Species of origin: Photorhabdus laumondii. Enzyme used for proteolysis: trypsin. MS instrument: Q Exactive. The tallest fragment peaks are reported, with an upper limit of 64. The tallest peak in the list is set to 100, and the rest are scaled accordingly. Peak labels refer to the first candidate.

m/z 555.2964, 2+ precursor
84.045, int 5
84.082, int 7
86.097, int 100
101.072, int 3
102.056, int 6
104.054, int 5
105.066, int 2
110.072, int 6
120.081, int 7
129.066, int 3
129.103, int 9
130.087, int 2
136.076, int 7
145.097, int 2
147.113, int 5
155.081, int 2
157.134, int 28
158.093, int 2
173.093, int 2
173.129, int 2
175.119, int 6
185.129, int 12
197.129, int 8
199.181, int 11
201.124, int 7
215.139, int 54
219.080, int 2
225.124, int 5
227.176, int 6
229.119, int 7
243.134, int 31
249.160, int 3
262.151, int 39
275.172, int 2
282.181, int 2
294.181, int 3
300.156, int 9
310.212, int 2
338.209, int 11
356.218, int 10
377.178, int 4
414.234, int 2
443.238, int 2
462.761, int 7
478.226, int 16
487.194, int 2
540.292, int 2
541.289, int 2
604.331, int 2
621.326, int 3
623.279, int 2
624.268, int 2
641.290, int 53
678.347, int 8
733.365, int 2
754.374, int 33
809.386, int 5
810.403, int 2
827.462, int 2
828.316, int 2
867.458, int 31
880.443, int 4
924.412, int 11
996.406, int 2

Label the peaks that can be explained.
  84.05 imm(E-H2O)
  86.10 imm(L/I)
  102.06 a1
  136.08 imm(Y)
  158.09 y1-NH3
  175.12 y1
  199.18 IL-CO internal
  215.14 a2
  225.12 b2-H2O
  227.18 IL internal
  243.13 b2
  262.15 y2
  338.21 b3-H2O
  356.22 b3
  377.18 y3
  478.23 y4
  623.28 y5-H2O
  624.27 y5-NH3
  641.29 y5
  754.37 y6
  867.46 y7

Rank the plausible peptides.
EILLYTDSR - confident

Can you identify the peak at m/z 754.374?
At m/z 754.374 the ion is y6, which denotes the last 6 residues (LYTDSR), charge 1+.

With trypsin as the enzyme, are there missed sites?
None were missed.

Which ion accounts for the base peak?
The ion observed at m/z 86.097 is imm(L/I). It represents the immonium ion of leucine or isoleucine.